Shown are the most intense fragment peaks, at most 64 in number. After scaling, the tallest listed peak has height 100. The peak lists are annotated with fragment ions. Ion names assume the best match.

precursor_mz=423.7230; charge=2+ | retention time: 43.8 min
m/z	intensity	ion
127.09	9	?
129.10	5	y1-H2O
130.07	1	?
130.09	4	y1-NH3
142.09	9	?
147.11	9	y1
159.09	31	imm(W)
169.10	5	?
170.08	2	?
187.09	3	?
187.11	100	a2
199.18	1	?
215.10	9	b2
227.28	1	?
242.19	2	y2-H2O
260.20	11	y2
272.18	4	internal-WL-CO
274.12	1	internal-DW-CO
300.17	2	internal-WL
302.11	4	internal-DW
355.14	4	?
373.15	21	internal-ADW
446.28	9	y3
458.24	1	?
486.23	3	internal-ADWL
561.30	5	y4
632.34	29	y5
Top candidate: DVADWLK (prob. 99%)
PTMs: none; Molecular formula: C39H59N9O12; Precursor error: +3.7 ppm; Explained intensity: 87%; Backbone bonds with an ion: 5 of 6; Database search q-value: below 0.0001; Order taken from the database: D1-V2

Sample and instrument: Digestion of the proteins employed trypsin. Frag. method: HCD.